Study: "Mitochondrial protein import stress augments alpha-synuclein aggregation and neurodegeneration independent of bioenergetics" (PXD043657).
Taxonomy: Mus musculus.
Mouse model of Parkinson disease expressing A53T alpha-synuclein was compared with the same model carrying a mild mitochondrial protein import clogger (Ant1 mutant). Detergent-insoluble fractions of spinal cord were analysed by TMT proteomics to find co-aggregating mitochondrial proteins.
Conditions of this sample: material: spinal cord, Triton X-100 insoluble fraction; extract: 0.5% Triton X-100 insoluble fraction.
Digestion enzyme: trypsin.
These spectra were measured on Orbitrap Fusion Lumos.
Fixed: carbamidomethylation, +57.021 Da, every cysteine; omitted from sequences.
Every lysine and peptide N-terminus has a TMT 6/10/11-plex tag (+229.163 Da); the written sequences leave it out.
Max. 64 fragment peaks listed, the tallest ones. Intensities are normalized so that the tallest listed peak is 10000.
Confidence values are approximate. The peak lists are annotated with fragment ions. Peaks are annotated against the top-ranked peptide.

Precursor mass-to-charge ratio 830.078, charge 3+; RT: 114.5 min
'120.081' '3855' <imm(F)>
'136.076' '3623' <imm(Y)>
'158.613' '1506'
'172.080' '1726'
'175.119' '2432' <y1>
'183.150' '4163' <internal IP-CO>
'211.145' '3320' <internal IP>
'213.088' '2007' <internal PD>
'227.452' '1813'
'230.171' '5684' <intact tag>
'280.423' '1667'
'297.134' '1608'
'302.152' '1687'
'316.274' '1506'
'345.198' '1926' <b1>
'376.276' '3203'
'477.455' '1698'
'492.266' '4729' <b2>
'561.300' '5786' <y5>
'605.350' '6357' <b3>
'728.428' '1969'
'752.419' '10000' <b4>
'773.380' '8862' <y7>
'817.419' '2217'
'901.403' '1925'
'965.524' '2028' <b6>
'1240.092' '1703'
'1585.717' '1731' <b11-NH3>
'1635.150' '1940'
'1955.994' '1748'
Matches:
1) DFLFVNTEDEYIPDAESVR (0.90)
Elemental formula: C109[13C]4H167N24[15N]O38
Theoretical neutral mass: 2487.2008 Da
Matched intensity: 70%
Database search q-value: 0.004
Organism: Mus musculus